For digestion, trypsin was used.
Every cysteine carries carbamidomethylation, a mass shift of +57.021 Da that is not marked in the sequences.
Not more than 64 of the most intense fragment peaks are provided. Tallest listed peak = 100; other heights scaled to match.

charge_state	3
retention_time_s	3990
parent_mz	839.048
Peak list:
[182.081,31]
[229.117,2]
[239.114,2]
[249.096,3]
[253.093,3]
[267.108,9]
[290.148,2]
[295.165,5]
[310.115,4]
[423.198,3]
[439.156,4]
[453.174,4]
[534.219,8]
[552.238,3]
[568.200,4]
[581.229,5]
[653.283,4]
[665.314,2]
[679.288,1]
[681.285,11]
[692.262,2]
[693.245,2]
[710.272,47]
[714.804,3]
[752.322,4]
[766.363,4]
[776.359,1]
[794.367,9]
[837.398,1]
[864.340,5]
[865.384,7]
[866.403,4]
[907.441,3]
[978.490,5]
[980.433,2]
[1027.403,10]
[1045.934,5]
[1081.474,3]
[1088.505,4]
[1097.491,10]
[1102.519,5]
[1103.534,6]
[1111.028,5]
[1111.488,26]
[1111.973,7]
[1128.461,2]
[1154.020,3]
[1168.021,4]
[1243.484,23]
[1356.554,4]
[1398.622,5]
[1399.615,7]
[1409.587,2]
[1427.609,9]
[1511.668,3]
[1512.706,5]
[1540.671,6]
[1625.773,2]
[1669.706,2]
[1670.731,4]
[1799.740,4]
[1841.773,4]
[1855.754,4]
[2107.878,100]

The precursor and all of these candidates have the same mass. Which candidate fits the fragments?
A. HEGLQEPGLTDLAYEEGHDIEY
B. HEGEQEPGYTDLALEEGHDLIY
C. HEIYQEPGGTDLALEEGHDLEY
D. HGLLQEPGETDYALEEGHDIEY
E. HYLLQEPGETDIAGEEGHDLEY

Candidate B. Matched b and y ions: 2 for A, 16 for B, 2 for C, 1 for D and 1 for E.

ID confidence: 0.99
Interpreted peaks: 182.08 (y_1); 229.12 (int(DL)); 239.11 (a_2); 249.10 (b_2-H2O); 253.09 (int(HD)); 267.11 (b_2); 295.17 (y_2); 310.12 (int(GHD)); 423.20 (int(GHDL)); 439.16 (int(EGHD)); 453.17 (b_4); 534.22 (int(PGYTD)); 581.23 (b_5); 692.26 (b_6-H2O); 693.25 (b_6-NH3); 710.27 (b_6); 864.34 (b_8); 1027.40 (b_9); 1045.93 (b_19-NH3++); 1088.51 (y_9); 1128.46 (b_10); 1243.48 (b_11); 1356.55 (b_12); 1399.62 (a_13); 1409.59 (b_13-H2O); 1427.61 (b_13); 1540.67 (b_14); 1669.71 (b_15); 2107.88 (b_19)